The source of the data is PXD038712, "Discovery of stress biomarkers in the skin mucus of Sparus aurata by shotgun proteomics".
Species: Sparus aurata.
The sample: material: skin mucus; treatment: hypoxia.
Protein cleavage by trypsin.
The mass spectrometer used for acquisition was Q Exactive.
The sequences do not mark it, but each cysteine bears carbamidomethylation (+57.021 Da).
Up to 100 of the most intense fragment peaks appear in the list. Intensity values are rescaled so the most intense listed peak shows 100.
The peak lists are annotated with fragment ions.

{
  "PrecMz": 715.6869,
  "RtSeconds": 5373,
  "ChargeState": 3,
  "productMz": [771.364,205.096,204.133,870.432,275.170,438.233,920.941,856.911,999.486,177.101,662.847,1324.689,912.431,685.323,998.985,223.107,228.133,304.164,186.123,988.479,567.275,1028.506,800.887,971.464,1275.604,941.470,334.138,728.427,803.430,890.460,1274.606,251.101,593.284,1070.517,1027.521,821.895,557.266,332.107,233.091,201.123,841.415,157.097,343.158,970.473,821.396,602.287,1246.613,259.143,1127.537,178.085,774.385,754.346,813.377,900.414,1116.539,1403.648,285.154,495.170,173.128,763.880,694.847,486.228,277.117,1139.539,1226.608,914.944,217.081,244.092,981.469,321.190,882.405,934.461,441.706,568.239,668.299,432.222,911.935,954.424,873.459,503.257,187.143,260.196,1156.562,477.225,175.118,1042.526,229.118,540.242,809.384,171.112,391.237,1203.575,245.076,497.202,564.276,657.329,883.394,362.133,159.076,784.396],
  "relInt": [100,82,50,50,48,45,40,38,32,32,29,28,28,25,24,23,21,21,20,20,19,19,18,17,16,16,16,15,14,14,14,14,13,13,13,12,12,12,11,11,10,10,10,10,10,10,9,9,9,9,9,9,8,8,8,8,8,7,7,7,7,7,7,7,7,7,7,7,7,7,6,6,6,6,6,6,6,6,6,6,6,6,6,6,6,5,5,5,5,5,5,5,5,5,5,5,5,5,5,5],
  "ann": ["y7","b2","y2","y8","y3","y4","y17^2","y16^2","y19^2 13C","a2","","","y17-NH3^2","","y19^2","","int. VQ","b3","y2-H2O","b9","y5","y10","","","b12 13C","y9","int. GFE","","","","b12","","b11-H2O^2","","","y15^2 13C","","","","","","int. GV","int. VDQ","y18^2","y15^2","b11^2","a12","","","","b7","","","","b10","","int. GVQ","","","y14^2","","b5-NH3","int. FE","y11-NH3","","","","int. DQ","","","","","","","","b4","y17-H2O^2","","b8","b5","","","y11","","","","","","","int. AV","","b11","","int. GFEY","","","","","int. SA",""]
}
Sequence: FGVQADRVDQSAVGFEYAGK isolated at M+1, probability 0.90
Explained intensity: 65% | Bonds covered: 17 of 19 | Neutral mass: 2144.039 Da (M+1 peak)